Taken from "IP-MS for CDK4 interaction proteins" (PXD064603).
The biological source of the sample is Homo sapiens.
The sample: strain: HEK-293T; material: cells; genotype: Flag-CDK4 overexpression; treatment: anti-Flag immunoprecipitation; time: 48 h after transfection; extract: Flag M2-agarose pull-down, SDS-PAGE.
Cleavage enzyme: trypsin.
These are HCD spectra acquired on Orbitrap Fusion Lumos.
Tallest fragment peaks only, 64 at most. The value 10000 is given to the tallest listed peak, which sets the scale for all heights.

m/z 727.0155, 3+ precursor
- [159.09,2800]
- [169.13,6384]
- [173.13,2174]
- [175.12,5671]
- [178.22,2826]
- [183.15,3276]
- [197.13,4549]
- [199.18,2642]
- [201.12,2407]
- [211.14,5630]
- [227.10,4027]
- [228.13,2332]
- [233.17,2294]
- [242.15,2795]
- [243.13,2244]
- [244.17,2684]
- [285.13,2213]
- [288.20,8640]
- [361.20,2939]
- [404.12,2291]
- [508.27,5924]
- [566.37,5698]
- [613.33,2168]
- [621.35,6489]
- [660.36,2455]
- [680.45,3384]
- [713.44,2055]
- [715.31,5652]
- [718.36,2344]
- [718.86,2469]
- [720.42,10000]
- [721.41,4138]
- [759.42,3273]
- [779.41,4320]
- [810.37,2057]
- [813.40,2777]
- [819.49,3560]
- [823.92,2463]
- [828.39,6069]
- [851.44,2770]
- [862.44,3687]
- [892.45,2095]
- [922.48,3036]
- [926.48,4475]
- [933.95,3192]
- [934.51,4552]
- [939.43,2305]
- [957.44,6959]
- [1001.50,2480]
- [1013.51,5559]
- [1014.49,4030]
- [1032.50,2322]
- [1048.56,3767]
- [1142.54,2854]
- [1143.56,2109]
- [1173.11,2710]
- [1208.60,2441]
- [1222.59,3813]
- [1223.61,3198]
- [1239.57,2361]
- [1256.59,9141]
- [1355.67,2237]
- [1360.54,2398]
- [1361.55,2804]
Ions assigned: 175.12 (y1 +R) | 361.20 (y2 +W) | 508.27 (y3 +F) | 621.35 (y4 +L) | 720.42 (y5 +V) | 819.49 (y6 +V) | 934.51 (y7 +D) | 1048.56 (y8 +N) | 1222.59 (y9 +C[Propionamide]) | 285.13 (b2 +HF) | 715.31 (b6) | 828.39 (b7 +L) | 957.44 (b8 +E) | 1360.54 (b11 +C[Propionamide]ND) | 810.37 (b7-H2O) | 939.43 (b8-H2O) | 404.12 (internal C[Propionamide]ND) | 159.09 (imm(W)) | 1361.55 (b11 isotope)
ID: HFVDSELEC[Propionamide]NDVVLFWR
How sure: fairly confident
Formula: C99H143N25O29S
Theoretical neutral mass: 2178.0204 Da
Intensity explained: 35%
Cleavages seen: 12 of 16
Species: Homo sapiens
Measured neutral mass: 2178.025 Da